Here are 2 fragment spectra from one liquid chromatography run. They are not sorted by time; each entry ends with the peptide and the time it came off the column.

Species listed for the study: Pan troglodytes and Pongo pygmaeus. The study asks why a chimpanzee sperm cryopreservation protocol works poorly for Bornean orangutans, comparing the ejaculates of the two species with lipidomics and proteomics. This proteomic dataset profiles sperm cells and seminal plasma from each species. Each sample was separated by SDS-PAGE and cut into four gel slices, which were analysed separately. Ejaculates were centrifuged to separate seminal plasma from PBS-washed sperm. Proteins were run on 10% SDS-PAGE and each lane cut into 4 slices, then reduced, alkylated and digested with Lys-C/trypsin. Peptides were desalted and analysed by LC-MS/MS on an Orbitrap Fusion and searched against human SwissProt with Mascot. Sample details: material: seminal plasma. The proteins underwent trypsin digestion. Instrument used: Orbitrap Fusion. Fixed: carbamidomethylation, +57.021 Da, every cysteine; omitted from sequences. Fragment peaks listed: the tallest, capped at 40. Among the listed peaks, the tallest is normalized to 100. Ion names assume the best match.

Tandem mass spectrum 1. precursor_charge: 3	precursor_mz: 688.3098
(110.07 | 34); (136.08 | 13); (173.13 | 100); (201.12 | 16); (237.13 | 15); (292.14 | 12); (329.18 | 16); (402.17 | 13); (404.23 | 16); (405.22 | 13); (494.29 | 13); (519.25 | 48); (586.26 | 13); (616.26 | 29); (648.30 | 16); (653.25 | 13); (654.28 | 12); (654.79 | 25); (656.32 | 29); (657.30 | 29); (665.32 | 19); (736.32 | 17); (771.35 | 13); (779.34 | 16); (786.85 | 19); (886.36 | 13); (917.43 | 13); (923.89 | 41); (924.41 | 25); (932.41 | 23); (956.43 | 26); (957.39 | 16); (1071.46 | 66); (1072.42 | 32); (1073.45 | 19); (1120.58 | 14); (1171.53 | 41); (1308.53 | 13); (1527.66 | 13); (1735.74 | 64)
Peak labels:
mz,ion
404.23,y3
519.25,y4
656.32,y5
771.35,y6
956.43,y8
1071.46,y9
654.28,y11++
201.12,b2
329.18,b3
1527.66,b13-NH3
173.13,a2
110.07,Imm-H
136.08,Imm-Y
Candidate: SIQYTYHVDANDHDQTR - 99%
Retention time: 33.1 min

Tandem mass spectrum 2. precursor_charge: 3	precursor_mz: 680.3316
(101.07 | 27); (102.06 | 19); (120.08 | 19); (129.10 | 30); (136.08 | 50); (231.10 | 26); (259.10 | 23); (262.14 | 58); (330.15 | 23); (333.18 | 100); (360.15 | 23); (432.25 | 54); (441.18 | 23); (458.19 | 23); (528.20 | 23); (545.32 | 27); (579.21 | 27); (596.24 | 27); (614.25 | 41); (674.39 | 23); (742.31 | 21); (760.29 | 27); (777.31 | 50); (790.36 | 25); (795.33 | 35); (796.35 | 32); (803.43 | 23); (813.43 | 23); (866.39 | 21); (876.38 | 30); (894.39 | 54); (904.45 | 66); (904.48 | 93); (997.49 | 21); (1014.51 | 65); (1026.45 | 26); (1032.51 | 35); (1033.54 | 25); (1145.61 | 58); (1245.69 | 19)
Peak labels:
mz,ion
262.14,y2
333.18,y3
432.25,y4
545.32,y5
803.43,y7
904.45,y8
1032.51,y9
1145.61,y10
330.15,b4
458.19,b5
795.33,b8
894.39,b9
129.10,y1-H2O
1014.51,y9-H2O
441.18,b5-NH3
528.20,b6-NH3
614.25,b7-H2O
777.31,b8-H2O
876.38,b9-H2O
102.06,Imm-E
136.08,Imm-Y
Candidate: QGGSQSSYVLQTEELVAN(deam)K - 99%
Retention time: 45.7 min